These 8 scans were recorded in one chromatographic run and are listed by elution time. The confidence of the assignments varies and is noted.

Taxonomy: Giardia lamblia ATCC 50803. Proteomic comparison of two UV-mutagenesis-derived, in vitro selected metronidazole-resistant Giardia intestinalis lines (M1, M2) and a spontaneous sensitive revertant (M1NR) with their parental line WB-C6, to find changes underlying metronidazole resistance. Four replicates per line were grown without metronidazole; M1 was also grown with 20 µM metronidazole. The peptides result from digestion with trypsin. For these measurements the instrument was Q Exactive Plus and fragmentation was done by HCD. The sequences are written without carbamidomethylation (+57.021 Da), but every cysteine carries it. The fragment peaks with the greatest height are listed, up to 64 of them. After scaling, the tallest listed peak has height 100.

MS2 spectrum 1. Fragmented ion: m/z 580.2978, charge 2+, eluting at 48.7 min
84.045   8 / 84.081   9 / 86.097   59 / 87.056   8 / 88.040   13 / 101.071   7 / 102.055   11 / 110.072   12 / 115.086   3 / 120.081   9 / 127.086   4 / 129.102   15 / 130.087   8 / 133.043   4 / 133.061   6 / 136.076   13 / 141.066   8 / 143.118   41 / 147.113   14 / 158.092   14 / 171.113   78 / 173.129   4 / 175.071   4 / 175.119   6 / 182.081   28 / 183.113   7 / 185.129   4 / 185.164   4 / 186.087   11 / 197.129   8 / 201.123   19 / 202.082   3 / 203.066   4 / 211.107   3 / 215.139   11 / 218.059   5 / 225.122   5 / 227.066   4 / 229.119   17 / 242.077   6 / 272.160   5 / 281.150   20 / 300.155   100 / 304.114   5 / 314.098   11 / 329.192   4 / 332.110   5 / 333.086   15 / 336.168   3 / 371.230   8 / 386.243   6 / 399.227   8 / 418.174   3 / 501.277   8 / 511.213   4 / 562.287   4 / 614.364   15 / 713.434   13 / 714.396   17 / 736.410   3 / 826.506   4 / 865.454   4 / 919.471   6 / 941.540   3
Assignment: GCDIVIATPGR at M+1
Match confidence: fair, 75%
Fragment matches: 86.097 = immonium L/I, 88.040 = immonium D, 133.043 = immonium C(cam), 158.092 = y1-NH3, 175.119 = y1, 218.059 = b2, 329.192 = y3, 333.086 = b3, 501.277 = y5, 614.364 = y6, 713.434 = y7, 826.506 = y8, 941.540 = y9

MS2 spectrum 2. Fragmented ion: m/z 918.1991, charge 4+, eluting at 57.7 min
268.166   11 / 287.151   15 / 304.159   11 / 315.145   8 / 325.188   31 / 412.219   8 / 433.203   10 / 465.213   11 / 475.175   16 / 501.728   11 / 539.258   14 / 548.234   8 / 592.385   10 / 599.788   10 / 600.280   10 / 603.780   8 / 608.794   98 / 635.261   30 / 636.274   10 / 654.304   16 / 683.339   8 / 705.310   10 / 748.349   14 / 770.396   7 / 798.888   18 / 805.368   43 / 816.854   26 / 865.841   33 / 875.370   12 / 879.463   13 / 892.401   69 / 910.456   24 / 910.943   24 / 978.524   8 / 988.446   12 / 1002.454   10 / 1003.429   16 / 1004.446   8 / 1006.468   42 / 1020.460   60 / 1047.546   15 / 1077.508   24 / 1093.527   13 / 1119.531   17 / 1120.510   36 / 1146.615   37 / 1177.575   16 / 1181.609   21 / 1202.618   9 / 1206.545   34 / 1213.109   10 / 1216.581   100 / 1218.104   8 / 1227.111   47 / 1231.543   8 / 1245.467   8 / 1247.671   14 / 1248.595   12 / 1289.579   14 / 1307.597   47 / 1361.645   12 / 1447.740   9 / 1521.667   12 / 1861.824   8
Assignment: KGTESSDTSIAETPAEEQKPVPAVPVQSGLSDEER at M+1
Match confidence: firm, 99%
Fragment matches: 268.166 = int. VPA, 304.159 = y2, 325.188 = int. PVQ, 412.219 = int. PVQS, 433.203 = y3, 501.728 = y9-H2O^2, 539.258 = b11^2, 548.234 = y4, 599.788 = y11-H2O^2, 600.280 = y11-NH3^2, 603.780 = b12^2, 608.794 = y11^2, 635.261 = y5, 654.304 = b13^2, 683.339 = int. PAEEQK, 705.310 = b7, 748.349 = y6, 805.368 = y7, 875.370 = b9-H2O, 892.401 = y8, 988.446 = b10-H2O, 1002.454 = y9-H2O, 1003.429 = y9-NH3, 1006.468 = b10, 1020.460 = y9, 1077.508 = b11, 1093.527 = b21^2, 1119.531 = y10, 1177.575 = b23^2, 1181.609 = y22^2, 1206.545 = b12, 1216.581 = y11, 1218.104 = b24-H2O^2, 1227.111 = b24^2, 1289.579 = b13-H2O, 1307.597 = b13, 1861.824 = b18

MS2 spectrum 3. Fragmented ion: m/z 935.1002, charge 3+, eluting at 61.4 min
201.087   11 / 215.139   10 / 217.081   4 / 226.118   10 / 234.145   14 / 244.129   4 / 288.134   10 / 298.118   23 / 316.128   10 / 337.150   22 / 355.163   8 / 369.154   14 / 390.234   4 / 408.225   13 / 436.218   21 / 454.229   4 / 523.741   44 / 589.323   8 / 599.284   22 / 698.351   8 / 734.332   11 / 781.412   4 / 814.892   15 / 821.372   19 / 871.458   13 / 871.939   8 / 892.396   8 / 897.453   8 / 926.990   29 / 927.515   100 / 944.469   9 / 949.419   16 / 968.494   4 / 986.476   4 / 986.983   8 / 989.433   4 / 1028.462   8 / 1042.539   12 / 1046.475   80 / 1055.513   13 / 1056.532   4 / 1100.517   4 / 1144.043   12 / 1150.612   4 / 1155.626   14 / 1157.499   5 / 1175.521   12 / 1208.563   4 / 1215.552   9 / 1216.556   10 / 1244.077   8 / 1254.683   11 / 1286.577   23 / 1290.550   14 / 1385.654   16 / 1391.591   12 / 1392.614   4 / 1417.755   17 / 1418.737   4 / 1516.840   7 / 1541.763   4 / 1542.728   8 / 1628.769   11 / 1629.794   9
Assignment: EWAESNNTEISGVVACSAGNHAQGVSK at M+1
Match confidence: firm, 99%
Fragment matches: 226.118 = int. SGV-H2O, 234.145 = y2, 244.129 = int. SGV, 288.134 = a2, 298.118 = b2-H2O, 316.128 = b2, 369.154 = b3-H2O, 390.234 = y4, 589.323 = y6, 599.284 = y12-H2O^2, 814.892 = y17^2, 897.453 = y9, 968.494 = y10, 986.476 = y20^2, 986.983 = y20^2 13C, 1055.513 = y11, 1100.517 = y22^2, 1144.043 = y23^2, 1208.563 = y24^2, 1215.552 = y12, 1216.556 = y12 13C, 1244.077 = y25^2, 1286.577 = y13, 1385.654 = y14, 1541.763 = y16, 1628.769 = y17

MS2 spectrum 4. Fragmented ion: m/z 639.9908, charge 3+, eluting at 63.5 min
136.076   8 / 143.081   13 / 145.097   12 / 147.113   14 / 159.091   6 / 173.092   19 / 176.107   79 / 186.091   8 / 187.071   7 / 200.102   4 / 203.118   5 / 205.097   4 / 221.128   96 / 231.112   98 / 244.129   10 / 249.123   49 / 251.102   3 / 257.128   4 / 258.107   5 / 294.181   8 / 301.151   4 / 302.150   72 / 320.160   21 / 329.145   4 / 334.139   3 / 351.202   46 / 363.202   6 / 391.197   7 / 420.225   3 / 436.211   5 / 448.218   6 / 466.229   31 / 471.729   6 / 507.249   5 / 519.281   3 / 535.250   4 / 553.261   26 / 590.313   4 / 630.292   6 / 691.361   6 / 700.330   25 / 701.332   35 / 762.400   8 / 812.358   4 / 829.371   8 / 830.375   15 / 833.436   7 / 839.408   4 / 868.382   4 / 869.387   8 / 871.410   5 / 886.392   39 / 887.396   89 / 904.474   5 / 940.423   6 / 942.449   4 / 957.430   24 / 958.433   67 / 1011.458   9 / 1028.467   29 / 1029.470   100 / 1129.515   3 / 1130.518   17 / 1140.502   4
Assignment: EKAEAEAAAAAAAATAATEAK at M+1
Match confidence: fair, 70%
Fragment matches: 147.113 = y1, 436.211 = b9^2, 471.729 = b10^2, 507.249 = b11^2, 519.281 = y5, 590.313 = y6, 691.361 = y7, 762.400 = y8, 833.436 = y9, 871.410 = b9, 904.474 = y10, 942.449 = b10

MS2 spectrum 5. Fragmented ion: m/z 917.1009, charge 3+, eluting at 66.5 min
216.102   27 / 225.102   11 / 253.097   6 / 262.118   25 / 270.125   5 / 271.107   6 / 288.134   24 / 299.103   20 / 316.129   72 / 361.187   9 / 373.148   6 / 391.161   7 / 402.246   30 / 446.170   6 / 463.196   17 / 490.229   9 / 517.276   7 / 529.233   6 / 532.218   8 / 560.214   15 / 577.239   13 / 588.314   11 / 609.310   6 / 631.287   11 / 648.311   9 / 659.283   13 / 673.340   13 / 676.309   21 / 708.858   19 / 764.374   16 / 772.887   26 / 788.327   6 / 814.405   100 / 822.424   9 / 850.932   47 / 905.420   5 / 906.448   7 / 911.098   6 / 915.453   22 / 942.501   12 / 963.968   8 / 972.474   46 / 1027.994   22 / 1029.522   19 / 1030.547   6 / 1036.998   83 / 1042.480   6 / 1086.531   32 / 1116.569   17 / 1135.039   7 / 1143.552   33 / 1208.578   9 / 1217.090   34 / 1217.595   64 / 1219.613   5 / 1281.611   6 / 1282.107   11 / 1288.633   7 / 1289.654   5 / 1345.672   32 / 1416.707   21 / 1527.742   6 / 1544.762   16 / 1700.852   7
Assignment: WEFNVENEGVQAGATSSKPEADVQR at M+1
Match confidence: firm, 99%
Fragment matches: 262.118 = int. FN, 288.134 = a2, 316.129 = b2, 361.187 = int. FNV, 373.148 = int. EFN-H2O, 391.161 = int. EFN, 402.246 = y3, 463.196 = b3, 490.229 = int. EFNV, 517.276 = y4, 560.214 = b4-NH3, 577.239 = b4, 588.314 = y5, 609.310 = y11^2, 648.311 = a5, 659.283 = b5-NH3, 673.340 = y13^2, 676.309 = b5, 708.858 = y14^2, 764.374 = y15-NH3^2, 772.887 = y15^2, 788.327 = b6-NH3, 814.405 = y7, 822.424 = y16^2, 850.932 = y17^2, 906.448 = y18-H2O^2, 911.098 = parent-NH3^3, 915.453 = y18^2, 942.501 = y8, 963.968 = y19-NH3^2, 972.474 = y19^2, 1027.994 = y20-H2O^2, 1036.998 = y20^2, 1086.531 = y21^2, 1116.569 = y10, 1135.039 = y22-NH3^2, 1143.552 = y22^2, 1208.578 = y23-NH3^2, 1217.090 = y23^2, 1217.595 = y23^2 13C, 1281.611 = y24^2, 1282.107 = y24^2 13C, 1345.672 = y13, 1416.707 = y14, 1527.742 = y15-NH3, 1544.762 = y15, 1700.852 = y17

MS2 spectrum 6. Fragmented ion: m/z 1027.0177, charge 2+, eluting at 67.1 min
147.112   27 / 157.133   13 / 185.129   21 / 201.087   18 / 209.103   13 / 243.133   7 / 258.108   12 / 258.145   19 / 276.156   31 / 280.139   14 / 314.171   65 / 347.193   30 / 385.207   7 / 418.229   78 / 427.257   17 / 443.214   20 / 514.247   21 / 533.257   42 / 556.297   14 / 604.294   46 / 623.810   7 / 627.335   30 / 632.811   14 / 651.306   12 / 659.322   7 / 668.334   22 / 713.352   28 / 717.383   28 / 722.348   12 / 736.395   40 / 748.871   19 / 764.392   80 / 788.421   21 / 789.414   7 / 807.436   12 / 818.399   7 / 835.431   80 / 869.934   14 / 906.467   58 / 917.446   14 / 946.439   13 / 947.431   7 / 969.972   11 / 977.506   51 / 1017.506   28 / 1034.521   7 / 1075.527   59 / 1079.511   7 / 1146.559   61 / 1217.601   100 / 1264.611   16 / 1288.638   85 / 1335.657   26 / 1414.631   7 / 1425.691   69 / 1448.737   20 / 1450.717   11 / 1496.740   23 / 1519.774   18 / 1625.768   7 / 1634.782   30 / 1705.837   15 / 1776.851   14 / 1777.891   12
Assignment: IAELEAHAAAGTEALADAAEK at M+1
Match confidence: firm, 99%
Fragment matches: 147.112 = y1, 157.133 = a2, 185.129 = b2, 201.087 = int. AE, 209.103 = int. AH, 243.133 = int. EL, 258.108 = int. ADA, 258.145 = y2-H2O, 276.156 = y2, 280.139 = int. AHA, 314.171 = b3, 347.193 = y3, 385.207 = int. EALA, 418.229 = y4, 427.257 = b4, 443.214 = int. AELE, 533.257 = y5, 556.297 = b5, 604.294 = y6, 623.810 = b13-H2O^2, 627.335 = b6, 632.811 = b13^2, 659.322 = b14-H2O^2, 668.334 = b14^2, 713.352 = y15^2, 717.383 = y7, 736.395 = a7, 748.871 = y16^2, 764.392 = b7, 788.421 = y8, 807.436 = a8, 835.431 = b8, 869.934 = y18^2, 906.467 = b9, 969.972 = y20^2, 977.506 = b10, 1017.506 = parent-H2O^2, 1034.521 = b11, 1075.527 = y11, 1146.559 = y12, 1217.601 = y13, 1264.611 = b13, 1288.638 = y14, 1335.657 = b14, 1425.691 = y15, 1448.737 = b15, 1496.740 = y16, 1519.774 = b16, 1625.768 = y17, 1705.837 = b18

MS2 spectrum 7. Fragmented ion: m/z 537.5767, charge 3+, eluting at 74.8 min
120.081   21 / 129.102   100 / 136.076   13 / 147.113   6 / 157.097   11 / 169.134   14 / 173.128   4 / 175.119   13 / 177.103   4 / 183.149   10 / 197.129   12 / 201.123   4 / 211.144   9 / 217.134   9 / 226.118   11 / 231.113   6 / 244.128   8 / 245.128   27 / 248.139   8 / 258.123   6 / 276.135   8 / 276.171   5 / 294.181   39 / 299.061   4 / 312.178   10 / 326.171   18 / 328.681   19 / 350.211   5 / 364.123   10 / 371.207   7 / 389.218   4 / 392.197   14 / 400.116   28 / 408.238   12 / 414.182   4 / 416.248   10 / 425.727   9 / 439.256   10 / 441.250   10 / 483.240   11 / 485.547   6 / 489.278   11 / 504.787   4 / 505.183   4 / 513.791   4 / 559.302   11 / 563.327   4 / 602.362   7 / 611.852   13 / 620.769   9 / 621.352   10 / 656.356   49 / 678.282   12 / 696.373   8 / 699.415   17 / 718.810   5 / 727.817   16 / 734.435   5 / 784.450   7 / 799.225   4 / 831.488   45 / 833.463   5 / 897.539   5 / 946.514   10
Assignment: GVVDCDDLPLNISR with a calcium ion in place of two protons (+37.947 Da) (unlocalised)
Match confidence: good, 90%
Fragment matches: 129.102 = a2, 157.097 = b2, 175.119 = y1, 350.211 = y6^2, 483.240 = y8^2, 485.547 = y12^3, 489.278 = y4, 602.362 = y5, 620.769 = y10^2, 678.282 = y11^2, 699.415 = y6, 718.810 = y12-H2O^2, 727.817 = y12^2, 799.225 = b7

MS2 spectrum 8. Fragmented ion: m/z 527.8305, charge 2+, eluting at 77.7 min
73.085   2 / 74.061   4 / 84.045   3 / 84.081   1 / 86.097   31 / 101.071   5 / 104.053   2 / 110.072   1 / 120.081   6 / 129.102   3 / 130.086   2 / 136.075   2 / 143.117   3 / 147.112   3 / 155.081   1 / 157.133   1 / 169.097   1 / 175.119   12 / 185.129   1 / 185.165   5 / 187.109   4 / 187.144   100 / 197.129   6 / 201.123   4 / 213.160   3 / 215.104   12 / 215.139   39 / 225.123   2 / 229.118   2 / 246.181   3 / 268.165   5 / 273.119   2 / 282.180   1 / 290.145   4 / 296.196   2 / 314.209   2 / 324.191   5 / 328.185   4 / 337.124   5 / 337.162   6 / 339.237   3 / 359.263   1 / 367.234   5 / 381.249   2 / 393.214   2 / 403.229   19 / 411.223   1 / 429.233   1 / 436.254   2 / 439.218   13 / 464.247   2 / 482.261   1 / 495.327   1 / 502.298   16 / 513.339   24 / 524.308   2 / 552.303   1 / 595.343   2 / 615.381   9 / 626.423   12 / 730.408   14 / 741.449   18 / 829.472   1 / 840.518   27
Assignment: TLVDLPGLVK
Match confidence: firm, 99%
Fragment matches: 74.061 = a1, 84.081 = immonium K-NH3, 86.097 = immonium L/I, 129.102 = y1-H2O, 130.086 = y1-NH3, 147.112 = y1, 155.081 = int. PG, 185.165 = int. LV-CO, 187.109 = int. VD-CO, 187.144 = a2, 197.129 = b2-H2O, 201.123 = int. DL-CO, 213.160 = int. LV, 215.104 = int. VD, 215.139 = b2, 229.118 = int. DL, 246.181 = y2, 268.165 = int. LPG, 296.196 = b3-H2O, 314.209 = b3, 328.185 = int. LVD, 359.263 = y3, 367.234 = int. PGLV, 381.249 = int. LPGL, 411.223 = b4-H2O, 429.233 = b4, 513.339 = y5, 524.308 = b5-H2O, 626.423 = y6, 741.449 = y7, 840.518 = y8